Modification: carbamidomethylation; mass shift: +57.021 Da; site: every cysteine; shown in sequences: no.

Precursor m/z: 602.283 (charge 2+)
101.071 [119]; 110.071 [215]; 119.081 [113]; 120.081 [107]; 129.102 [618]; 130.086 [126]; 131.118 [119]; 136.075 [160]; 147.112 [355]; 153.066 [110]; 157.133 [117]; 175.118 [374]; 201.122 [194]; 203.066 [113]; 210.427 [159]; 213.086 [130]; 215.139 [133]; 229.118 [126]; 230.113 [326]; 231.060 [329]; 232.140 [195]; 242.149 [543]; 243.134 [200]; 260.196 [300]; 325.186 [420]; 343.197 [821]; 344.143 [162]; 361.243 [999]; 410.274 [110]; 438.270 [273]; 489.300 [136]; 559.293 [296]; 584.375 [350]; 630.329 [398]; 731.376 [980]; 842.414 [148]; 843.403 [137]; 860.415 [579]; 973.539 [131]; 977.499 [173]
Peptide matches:
1) DDLETANNVGR [0.99]
Calculated monoisotopic mass: 1202.5527 Da | Backbone bonds with an ion: 7 of 10 | Source protein: Nesprin-1-like (LOC116308019, A0A6P8J3K3) | Location: 5208-5218 | Observed mass: 1202.551 Da
Assignments:
y1	175.118
a2	203.066
b2	231.060
y2	232.140
b3	344.143
y5	559.293
y6	630.329
y7	731.376
y8-H2O	842.414
y8	860.415

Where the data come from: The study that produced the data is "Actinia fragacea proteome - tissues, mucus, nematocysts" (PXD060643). Source organism: Actinia fragacea. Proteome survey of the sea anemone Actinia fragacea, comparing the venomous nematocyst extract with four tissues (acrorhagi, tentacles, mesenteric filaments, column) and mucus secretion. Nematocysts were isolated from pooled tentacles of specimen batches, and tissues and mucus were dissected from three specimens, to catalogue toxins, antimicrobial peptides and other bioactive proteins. Recorded for this sample: material: nematocysts; extract: SDT buffer protein extract, trypsin digest. The digest was prepared with trypsin. Which instrument? Q Exactive HF.